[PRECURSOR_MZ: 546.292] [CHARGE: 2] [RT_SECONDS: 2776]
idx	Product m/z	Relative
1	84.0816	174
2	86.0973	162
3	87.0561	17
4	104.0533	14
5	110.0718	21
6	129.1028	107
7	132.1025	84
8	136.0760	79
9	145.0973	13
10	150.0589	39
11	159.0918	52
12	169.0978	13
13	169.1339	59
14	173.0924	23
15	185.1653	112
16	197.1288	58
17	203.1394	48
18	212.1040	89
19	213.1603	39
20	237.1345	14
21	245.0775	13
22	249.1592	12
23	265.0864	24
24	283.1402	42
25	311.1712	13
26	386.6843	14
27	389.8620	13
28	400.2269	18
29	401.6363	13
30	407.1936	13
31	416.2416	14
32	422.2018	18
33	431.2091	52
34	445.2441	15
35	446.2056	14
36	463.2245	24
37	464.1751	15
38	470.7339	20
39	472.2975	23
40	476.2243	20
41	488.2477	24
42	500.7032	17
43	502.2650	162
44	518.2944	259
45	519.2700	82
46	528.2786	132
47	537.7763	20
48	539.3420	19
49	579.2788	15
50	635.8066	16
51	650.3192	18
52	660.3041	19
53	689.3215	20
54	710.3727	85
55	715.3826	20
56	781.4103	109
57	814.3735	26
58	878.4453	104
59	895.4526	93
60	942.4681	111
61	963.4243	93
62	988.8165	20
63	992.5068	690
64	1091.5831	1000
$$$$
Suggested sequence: VPNAYDKTAL [confident, 99%]
Mods: none | Share of listed intensity explained: 41% | Cleavages seen: 7 of 9 | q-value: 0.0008 | Taxon: Homo sapiens | Observed mass: 1090.569 Da | Order not fixed by the main ion series: Y5-D6, K7-T8
Ion assignments: 132.10 -> y1 +L, 203.14 -> y2 +A, 710.37 -> y6, 781.41 -> y7 +A, 895.45 -> y8 +N, 992.51 -> y9 +P, 197.13 -> b2 +VP, 311.17 -> b3 +N, 660.30 -> b6 +AYD, 488.25 -> y9-NH3++, 942.47 -> b9-H2O, 169.13 -> a2, 537.78 -> parent-NH3++, 283.14 -> int. PNA, 407.19 -> int. YDK, 446.21 -> int. PNAY, 464.18 -> int. NAYD, 689.32 -> int. PNAYDK, 84.08 -> imm K-NH3, 86.10 -> imm L/I, 87.06 -> imm N, 136.08 -> imm Y

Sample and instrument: The sample originates from Homo sapiens. Conditions of this sample: material: lung tumor tissue; clinical group: non-small cell lung carcinoma; extract: MHC class I immunoprecipitation (W6/32), eluted peptides. Digestion protocol: none (no protease). The measurements were made on orbitrap.